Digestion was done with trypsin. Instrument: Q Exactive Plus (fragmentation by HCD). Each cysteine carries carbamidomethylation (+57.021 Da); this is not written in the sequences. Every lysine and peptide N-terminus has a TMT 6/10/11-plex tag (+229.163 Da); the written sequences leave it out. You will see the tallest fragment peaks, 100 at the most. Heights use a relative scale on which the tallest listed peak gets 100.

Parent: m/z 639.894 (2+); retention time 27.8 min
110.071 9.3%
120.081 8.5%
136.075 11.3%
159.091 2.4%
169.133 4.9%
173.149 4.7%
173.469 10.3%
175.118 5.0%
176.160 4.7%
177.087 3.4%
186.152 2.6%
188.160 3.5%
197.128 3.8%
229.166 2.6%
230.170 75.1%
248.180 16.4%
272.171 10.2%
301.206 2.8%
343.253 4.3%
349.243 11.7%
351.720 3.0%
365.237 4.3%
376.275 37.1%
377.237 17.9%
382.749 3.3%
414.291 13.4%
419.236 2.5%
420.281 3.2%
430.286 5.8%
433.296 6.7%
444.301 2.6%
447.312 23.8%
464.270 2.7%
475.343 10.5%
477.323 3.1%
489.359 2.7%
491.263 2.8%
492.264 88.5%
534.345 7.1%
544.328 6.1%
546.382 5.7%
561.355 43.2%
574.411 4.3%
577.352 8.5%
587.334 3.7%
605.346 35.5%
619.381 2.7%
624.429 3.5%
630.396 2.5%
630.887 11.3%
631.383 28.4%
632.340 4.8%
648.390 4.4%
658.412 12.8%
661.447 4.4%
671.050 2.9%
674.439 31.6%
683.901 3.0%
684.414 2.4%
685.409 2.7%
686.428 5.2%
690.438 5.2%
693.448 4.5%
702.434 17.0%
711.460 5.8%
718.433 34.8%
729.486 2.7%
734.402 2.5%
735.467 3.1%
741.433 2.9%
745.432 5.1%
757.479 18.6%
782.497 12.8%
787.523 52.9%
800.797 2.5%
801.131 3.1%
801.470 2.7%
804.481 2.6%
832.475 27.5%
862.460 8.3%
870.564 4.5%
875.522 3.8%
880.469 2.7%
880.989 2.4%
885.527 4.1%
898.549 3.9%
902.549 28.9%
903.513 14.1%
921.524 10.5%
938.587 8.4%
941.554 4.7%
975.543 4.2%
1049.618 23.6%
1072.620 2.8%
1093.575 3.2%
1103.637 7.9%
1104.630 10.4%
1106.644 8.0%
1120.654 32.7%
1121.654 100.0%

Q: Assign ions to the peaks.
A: {"y1 +K": 376.275, "y2 +A": 447.312, "y3 +N": 561.355, "y4 +L": 674.439, "y5 +L": 787.523, "y6 +D": 902.549, "b1 +F": 377.237, "b2 +D": 492.264, "b3 +L": 605.346, "b4 +L": 718.433, "b5 +N": 832.475, "b6 +A": 903.513, "y2-NH3": 430.286, "y3-NH3": 544.328, "y6-NH3": 885.527, "b3-H2O": 587.334, "a1": 349.243, "a2": 464.270, "a3": 577.352, "a4": 690.438, "a5": 804.481, "a6": 875.522, "parent-H2O^2+": 630.887, "parent-NH3^2+": 631.383, "Imm-F": 120.081, "tag ion": 230.170}

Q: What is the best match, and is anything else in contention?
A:
* FDLLNAK (99%)

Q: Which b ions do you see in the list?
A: b1, b2, b3, b4, b5 and b6.